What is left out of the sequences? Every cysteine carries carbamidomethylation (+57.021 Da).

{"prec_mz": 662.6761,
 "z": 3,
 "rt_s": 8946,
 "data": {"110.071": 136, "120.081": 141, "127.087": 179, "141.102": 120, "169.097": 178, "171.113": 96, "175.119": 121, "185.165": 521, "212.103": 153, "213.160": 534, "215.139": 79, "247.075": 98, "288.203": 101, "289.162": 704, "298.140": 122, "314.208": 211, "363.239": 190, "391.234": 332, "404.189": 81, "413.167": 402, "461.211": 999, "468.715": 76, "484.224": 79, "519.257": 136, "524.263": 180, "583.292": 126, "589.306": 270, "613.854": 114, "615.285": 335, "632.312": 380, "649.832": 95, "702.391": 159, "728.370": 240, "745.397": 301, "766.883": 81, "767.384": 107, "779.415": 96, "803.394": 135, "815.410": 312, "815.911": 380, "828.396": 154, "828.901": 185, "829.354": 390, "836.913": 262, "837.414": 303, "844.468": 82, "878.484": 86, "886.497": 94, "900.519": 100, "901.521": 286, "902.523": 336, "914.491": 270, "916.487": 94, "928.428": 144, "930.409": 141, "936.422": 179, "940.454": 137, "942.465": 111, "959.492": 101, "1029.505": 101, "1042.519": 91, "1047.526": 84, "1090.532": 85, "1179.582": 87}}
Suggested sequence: VLTPPMGTVMDVLK[Carbamyl]GDNR
Estimated confidence: fairly high, 90%
Mods: carbamylation on K14 | Formula: C84H144N24O27S2 | Cleavages seen: 11 of 17 | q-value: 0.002 | Source protein: Transforming growth factor-beta-induced protein ig-h3 (TGFBI, Q15582) | Residues the ladder does not order: V1-L2, P4-V9
Ion assignments:
ion	m/z
y1	175.119
a2	185.165
b2	213.160
LT internal	215.139
MD internal	247.075
y2	289.162
b3	314.208
y3	404.189
y4	461.211
PPMGT internal	484.224
PPMGTV internal	583.292
y5-NH3	615.285
y5	632.312
y6-NH3	728.370
y6	745.397
b8-H2O	779.415
y15-NH3++	828.396
y15-NH3++ isotope	828.901
y15++	836.913
y15++ isotope	837.414
y7	844.468
b9-H2O	878.484
y8-NH3	942.465
y8	959.492
y9	1090.532

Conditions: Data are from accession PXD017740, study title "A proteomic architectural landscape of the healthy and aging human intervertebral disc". Species: Homo sapiens. Conditions of this sample: material: intervertebral disc; extract: 4M guanidine hydrochloride extract, tryptic peptides; fraction: high pH reversed-phase fraction 2. Cleaved with trypsin. Instrument = Orbitrap Fusion Lumos; fragmentation = HCD.